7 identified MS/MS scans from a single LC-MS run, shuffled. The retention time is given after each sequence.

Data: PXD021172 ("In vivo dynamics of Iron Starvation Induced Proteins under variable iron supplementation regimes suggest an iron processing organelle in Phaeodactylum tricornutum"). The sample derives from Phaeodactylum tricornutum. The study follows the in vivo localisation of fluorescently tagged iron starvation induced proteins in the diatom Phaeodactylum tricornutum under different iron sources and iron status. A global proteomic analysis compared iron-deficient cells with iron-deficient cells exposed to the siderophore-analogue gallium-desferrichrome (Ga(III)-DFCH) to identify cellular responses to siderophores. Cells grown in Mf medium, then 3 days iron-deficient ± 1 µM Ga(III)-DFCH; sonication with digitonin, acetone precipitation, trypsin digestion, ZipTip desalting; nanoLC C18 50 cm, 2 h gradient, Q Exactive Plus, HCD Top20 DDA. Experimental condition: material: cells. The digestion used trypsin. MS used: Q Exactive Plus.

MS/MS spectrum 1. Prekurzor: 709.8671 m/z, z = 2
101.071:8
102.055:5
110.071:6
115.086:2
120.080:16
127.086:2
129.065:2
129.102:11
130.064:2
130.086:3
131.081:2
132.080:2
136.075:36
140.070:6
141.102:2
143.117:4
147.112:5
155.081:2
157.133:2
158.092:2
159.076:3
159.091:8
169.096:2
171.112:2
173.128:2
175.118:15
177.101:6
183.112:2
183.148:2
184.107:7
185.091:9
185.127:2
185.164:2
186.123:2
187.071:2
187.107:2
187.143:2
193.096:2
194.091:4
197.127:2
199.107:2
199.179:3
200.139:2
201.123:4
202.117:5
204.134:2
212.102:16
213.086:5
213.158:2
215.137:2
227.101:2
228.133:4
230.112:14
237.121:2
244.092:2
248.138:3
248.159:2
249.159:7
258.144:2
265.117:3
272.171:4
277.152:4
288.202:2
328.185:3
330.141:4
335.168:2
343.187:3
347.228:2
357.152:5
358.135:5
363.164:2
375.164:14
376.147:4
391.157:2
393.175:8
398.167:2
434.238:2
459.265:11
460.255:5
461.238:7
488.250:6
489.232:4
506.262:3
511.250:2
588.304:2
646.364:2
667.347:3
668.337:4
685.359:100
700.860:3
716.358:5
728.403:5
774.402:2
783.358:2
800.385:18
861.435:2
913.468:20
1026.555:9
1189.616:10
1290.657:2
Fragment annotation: 175.118 y1 | 288.202 y2 | 459.265 y4 | 588.304 y5 | 685.359 y6 | 343.187 y6(2+) | 800.385 y7 | 913.468 y8 | 1026.555 y9 | 1189.616 y10 | 1290.657 y11 | 230.112 b2 | 393.175 b3 | 506.262 b4 | 158.092 y1-17 | 667.347 y6-18 | 668.337 y6-17 | 783.358 y7-17 | 212.102 b2-18 | 213.086 b2-17 | 375.164 b3-18 | 376.147 b3-17 | 488.250 b4-18 | 489.232 b4-17 | 716.358 b6-18 | 101.071 a1 | 202.117 a2 | 700.860 precursor-18(2+) | 159.076 int. EG-28 | 187.071 int. EG | 199.107 int. PE-28 | 200.139 int. NL-28 | 227.101 int. PE | 228.133 int. NL | 237.121 int. TY-28 | 249.159 int. YI-28 | 265.117 int. TY | 277.152 int. YI | 398.167 int. PEGN | 511.250 int. PEGNL | 102.055 immonium E | 136.075 immonium Y
Proposed sequence: QTYIIDPEGNLR
Conf.: 0.99
RT (min): 47.2

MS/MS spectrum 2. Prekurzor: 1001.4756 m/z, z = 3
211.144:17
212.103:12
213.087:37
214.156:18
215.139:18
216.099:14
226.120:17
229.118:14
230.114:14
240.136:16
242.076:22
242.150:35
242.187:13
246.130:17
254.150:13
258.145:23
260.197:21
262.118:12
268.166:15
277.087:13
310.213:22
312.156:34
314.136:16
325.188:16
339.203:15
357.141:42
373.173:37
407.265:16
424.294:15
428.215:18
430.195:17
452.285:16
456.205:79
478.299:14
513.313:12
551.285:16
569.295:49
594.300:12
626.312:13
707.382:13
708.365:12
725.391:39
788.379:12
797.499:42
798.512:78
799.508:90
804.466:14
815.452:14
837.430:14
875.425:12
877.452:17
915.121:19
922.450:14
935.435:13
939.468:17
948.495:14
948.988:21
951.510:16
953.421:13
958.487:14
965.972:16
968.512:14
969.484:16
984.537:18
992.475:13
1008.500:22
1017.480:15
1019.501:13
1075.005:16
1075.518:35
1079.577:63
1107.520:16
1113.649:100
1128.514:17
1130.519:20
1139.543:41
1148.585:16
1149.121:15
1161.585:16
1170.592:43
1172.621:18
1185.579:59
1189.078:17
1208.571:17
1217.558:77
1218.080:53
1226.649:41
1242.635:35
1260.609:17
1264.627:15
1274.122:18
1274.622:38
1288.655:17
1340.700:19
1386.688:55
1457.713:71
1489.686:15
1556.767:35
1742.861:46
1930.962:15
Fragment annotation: 260.197 y2 | 407.265 y3 | 478.299 y4 | 951.510 y8 | 1079.577 y10 | 1226.649 y11 | 1386.688 y12 | 1457.713 y13 | 1556.767 y14 | 1742.861 y16 | 922.450 y17(2+) | 965.972 y18(2+) | 1075.005 y20(2+) | 1139.543 y21(2+) | 1189.078 y22(2+) | 1217.558 y23(2+) | 1274.122 y24(2+) | 915.121 y26(3+) | 357.141 b4 | 456.205 b5 | 569.295 b6 | 626.312 b7 | 725.391 b8 | 242.187 y2-18 | 992.475 y19-18(2+) | 1107.520 y21-64(2+) | 1130.519 y21-18(2+) | 1185.579 y23-64(2+) | 1208.571 y23-18(2+) | 242.076 b3-18 | 551.285 b6-18 | 707.382 b8-18 | 1008.500 b11-64 | 428.215 a5 | 216.099 int. GAS | 310.213 int. PVL | 312.156 int. DPV | 1274.622 y24(2+)+i
Proposed sequence: GSDPVLGVEM[Oxidation]ASTGEVAC[Carbamidomethyl]FGASKEEAFLK
Conf.: 0.99
RT (min): 61.3

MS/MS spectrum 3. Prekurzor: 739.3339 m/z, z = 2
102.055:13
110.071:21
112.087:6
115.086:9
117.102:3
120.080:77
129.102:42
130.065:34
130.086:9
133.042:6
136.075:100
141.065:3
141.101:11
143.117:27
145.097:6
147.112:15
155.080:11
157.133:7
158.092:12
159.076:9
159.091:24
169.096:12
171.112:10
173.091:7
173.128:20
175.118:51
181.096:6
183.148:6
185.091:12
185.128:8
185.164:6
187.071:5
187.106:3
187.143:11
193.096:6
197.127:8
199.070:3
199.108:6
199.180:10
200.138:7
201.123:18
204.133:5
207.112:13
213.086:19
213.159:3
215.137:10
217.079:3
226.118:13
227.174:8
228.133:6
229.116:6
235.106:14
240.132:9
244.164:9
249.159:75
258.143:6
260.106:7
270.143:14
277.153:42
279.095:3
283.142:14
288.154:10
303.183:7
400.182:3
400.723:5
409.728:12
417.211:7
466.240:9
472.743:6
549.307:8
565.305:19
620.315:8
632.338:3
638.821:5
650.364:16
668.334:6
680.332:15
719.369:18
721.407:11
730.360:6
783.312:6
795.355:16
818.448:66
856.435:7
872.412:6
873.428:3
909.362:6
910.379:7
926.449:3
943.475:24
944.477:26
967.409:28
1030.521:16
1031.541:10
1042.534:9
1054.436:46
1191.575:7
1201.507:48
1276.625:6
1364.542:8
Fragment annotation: 175.118 y1 | 466.240 y3 | 565.305 y4 | 680.332 y5 | 795.355 y6 | 910.379 y7 | 967.409 y8 | 1054.436 y9 | 1201.507 y10 | 277.153 b2 | 158.092 y1-17 | 249.159 a2 | 112.087 immonium R-17 | 120.080 immonium F | 136.075 immonium Y
Proposed sequence: IYFSGDDDVYQR
Conf.: 0.99
Likely also present: IGSHNNC[Carbamidomethyl]WSEPDPATFQVR/3 at m/z 739.00, with 171.112 b2 | 258.143 b3 | 783.312 b7 | 818.448 y7 | 1030.521 y9
RT (min): 42.9

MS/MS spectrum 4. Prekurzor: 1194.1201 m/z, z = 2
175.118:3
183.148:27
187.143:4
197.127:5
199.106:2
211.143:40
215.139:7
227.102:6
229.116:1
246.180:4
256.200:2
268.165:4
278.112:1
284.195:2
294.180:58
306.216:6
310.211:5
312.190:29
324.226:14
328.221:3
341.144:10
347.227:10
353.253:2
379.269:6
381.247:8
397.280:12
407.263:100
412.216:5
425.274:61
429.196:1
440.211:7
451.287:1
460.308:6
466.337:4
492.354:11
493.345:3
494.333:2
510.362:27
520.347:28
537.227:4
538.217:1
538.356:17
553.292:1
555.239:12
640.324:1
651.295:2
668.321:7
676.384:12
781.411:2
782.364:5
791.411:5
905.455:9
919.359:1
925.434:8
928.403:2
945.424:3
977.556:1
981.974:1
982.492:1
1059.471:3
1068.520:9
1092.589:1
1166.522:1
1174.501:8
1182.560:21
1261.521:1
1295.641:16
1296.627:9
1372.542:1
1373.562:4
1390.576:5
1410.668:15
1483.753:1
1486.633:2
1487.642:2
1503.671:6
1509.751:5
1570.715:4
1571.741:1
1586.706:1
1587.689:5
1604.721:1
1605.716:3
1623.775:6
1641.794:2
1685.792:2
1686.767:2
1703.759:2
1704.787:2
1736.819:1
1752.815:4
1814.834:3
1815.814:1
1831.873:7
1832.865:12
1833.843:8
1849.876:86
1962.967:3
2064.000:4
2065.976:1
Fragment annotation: 246.180 y2 | 347.227 y3 | 460.308 y4 | 676.384 y6 | 791.411 y7 | 905.455 y8 | 1068.520 y9 | 1182.560 y10 | 1295.641 y11 | 1410.668 y12 | 1509.751 y13 | 1623.775 y14 | 1752.815 y15 | 1849.876 y16 | 925.434 y16(2+) | 1962.967 y17 | 981.974 y17(2+) | 2064.000 y18 | 211.143 b2 | 324.226 b3 | 425.274 b4 | 538.356 b5 | 977.556 b9 | 1092.589 b10 | 1831.873 y16-18 | 1832.865 y16-17 | 306.216 b3-18 | 407.263 b4-18 | 520.347 b5-18 | 183.148 a2 | 397.280 a4 | 510.362 a5 | 187.143 int. IT-28 | 197.127 int. IT-18 | 199.106 int. PE-28 | 215.139 int. IT | 227.102 int. PE | 229.116 int. DI | 278.112 int. NY | 294.180 int. PIT-18 | 310.211 int. ITI-18 | 312.190 int. PIT | 328.221 int. ITI | 341.144 int. PEN | 440.211 int. PENV | 555.239 int. PENVD | 668.321 int. PENVDI
Proposed sequence: LPITIPENVDINYNDSEITVK
Conf.: 0.99
RT (min): 67.1

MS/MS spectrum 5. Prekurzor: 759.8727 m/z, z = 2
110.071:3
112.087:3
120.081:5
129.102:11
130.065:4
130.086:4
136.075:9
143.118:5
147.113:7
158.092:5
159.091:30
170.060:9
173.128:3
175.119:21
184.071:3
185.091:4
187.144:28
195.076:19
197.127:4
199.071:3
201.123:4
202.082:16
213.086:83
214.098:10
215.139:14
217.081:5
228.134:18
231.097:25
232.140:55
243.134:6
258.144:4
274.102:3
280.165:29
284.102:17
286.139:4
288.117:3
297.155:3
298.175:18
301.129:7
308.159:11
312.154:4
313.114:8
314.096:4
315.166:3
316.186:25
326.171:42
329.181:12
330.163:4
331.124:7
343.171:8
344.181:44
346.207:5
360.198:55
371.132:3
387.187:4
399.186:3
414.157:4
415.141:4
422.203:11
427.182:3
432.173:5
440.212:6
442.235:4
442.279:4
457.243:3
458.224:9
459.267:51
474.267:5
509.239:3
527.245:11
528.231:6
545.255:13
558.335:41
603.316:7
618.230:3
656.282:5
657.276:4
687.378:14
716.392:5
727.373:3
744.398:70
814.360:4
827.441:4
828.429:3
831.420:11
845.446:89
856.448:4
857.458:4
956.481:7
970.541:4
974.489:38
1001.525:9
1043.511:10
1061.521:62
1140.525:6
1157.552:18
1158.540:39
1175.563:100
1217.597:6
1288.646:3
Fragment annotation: 175.119 y1 | 232.140 y2 | 360.198 y3 | 459.267 y4 | 558.335 y5 | 687.378 y6 | 744.398 y7 | 845.446 y8 | 974.489 y9 | 1061.521 y10 | 1175.563 y11 | 1288.646 y12 | 231.097 b2 | 344.181 b3 | 458.224 b4 | 545.255 b5 | 158.092 y1-17 | 343.171 y3-17 | 442.235 y4-17 | 727.373 y7-17 | 827.441 y8-18 | 956.481 y9-18 | 1043.511 y10-18 | 1157.552 y11-18 | 1158.540 y11-17 | 213.086 b2-18 | 326.171 b3-18 | 440.212 b4-18 | 527.245 b5-18 | 528.231 b5-17 | 656.282 b6-18 | 657.276 b6-17 | 814.360 b8-18 | 316.186 a3 | 184.071 int. NS-18 | 187.144 int. TI-28 | 197.127 int. TI-18 | 199.071 int. SE-18 | 202.082 int. NS | 215.139 int. TI | 217.081 int. SE | 228.134 int. IN | 286.139 int. GEV | 288.117 int. ETG | 297.155 int. INS-18 | 313.114 int. NSE-18 | 315.166 int. INS | 329.181 int. TIN | 331.124 int. NSE | 387.187 int. TGEV | 432.173 int. NSET | 112.087 immonium R-17
Proposed sequence: [Acetyl]-STINSETGEVVQGR
Conf.: 0.99
RT (min): 40.1

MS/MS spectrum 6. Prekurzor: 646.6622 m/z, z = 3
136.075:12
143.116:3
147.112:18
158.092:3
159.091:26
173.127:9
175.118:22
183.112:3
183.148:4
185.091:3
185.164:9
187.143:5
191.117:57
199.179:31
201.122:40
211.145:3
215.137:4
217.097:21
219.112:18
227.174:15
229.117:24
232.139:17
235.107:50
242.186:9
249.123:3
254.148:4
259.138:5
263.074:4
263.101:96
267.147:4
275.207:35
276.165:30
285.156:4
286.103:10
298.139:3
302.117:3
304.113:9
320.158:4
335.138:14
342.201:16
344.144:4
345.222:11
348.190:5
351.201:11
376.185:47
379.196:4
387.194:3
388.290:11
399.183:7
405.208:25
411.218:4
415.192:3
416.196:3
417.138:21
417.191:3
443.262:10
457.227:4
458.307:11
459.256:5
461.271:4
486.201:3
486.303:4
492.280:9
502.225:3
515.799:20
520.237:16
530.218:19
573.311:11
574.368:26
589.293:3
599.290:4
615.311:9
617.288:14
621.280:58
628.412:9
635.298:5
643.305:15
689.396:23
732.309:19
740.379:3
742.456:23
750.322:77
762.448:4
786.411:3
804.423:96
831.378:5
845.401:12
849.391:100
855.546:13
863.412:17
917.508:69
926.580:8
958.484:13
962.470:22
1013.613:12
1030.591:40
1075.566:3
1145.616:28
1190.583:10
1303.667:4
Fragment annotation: 175.118 y1 | 276.165 y2 | 405.208 y3 | 520.237 y4 | 621.280 y5 | 750.322 y6 | 849.391 y7 | 962.470 y8 | 1075.566 y9 | 1190.583 y10 | 1303.667 y11 | 219.112 b2 | 320.158 b3 | 635.298 b6 | 863.412 b8 | 158.092 y1-17 | 259.138 y2-17 | 387.194 y3-18 | 502.225 y4-18 | 732.309 y6-18 | 831.378 y7-18 | 416.196 y7-18(2+) | 617.288 b6-18 | 845.401 b8-18 | 958.484 b9-18 | 191.117 a2 | 286.103 int. TDS-18 | 304.113 int. TDS | 342.201 int. ILD
Proposed sequence: AFTDSILDLIVETDETR
Conf.: 0.99
RT (min): 90.6

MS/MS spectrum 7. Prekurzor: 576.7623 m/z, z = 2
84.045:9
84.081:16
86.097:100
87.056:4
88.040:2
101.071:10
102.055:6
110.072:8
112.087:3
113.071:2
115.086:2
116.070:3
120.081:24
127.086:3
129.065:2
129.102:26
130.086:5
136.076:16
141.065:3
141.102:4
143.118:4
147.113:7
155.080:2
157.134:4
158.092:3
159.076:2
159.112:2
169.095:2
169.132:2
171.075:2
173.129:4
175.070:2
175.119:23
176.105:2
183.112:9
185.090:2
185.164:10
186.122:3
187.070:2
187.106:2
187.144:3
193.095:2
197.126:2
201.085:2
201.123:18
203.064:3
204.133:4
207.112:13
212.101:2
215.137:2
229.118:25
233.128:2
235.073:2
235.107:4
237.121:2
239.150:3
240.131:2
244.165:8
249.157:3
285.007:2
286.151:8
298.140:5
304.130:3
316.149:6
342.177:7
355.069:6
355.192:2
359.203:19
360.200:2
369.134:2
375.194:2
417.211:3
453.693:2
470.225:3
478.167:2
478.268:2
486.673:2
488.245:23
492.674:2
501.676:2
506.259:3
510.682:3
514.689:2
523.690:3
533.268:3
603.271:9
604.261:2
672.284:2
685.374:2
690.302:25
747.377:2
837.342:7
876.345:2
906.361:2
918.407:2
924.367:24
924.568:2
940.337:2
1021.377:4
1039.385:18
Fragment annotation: 175.119 y1 | 359.203 y3 | 488.245 y4 | 603.271 y5 | 690.302 y6 | 229.118 b2 | 316.149 b3 | 158.092 y1-17 | 342.177 y3-17 | 298.140 b3-18 | 201.123 a2 | 175.070 int. DS-28 | 185.090 int. PS | 203.064 int. DS | 207.112 int. SF-28 | 235.107 int. SF | 84.045 immonium E-18 | 86.097 immonium L/I | 88.040 immonium D | 102.055 immonium E | 112.087 immonium R-17 | 120.081 immonium F
Proposed sequence: IDSFSDEPSR
Conf.: 0.99
RT (min): 25.0